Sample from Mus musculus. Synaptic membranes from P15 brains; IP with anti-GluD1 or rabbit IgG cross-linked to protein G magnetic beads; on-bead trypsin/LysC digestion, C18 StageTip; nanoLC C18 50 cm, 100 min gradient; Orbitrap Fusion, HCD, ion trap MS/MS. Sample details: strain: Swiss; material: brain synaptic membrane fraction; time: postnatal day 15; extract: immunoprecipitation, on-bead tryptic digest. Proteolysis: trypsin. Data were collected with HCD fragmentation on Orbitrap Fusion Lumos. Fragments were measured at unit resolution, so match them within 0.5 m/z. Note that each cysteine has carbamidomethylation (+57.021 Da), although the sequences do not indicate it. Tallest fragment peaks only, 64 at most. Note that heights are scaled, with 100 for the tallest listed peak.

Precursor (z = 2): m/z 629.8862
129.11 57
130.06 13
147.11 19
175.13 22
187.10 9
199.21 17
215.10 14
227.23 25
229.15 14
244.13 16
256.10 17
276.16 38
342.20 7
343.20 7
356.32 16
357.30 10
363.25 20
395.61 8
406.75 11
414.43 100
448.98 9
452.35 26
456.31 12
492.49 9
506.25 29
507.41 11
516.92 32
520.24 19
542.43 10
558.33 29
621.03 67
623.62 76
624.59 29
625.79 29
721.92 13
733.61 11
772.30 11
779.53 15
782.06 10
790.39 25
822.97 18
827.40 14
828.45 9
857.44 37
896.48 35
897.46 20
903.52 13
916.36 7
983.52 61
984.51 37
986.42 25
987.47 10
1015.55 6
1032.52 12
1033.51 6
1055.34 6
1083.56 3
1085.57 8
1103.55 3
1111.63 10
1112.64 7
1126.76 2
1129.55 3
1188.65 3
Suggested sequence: LLELGVKPHPR
Confidence in the match: 99%
Also possible: none
Modifications: none | Calculated monoisotopic mass: 1257.7557 Da | Error: +1.7 ppm | Matched intensity: 25% | Cleavages seen: 6 of 10 | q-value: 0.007 | Source protein: Protein FAM171A2 (Fam171a2, A2A699) | Residues whose order the peaks leave open: V6-K7, P8-P10
Ions assigned:
| m/z | ion |
|---|---|
| 621.03 | p-18(2+) |
| 516.92 | y9(2+) |
| 506.25 | y4 |
| 452.35 | y8(2+) or b4-17 |
| 790.39 | y7 |
| 227.23 | b2 |
| 175.13 | y1 |
| 199.21 | a2 |
| 356.32 | b3 |
| 903.52 | y8 |
| 1032.52 | y9 |
| 733.61 | y6 |
| 507.41 | y4 iso1 |
| 1033.51 | y9 iso1 |
| 1015.55 | y9-17 |